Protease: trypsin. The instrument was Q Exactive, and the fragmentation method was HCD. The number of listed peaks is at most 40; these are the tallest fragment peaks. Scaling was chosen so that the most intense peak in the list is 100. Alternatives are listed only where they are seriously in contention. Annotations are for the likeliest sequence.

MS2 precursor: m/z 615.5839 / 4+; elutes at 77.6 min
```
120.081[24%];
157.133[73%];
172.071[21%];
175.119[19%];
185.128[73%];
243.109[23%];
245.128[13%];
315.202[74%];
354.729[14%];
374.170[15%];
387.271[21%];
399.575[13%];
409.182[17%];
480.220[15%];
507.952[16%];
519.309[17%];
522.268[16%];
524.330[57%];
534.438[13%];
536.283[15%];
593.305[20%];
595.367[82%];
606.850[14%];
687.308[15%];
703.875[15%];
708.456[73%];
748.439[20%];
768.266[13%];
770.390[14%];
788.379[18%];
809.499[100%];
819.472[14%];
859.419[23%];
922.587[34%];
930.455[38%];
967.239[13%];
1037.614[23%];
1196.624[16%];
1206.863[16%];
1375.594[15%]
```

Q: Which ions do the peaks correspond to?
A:
- 157.133: a2
- 175.119: y1
- 185.128: b2
- 354.729: y6(2+)
- 387.271: y3
- 409.182: internal-VGDH
- 519.309: y9(2+)
- 524.330: y4
- 593.305: b6
- 595.367: y5
- 708.456: y6
- 809.499: y7
- 819.472: b8
- 922.587: y8
- 1037.614: y9

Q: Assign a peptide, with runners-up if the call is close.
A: {"IAVGDHILLGGDNM[Oxidation]DLTLAHLVR": 0.99}
Likely interfering peptide: NGAPFEALLAADQETPAK (3+), giving b2 172.071, b3 243.109, y3 315.202, b7 687.308, y7 788.379, y8 859.419, y9 930.455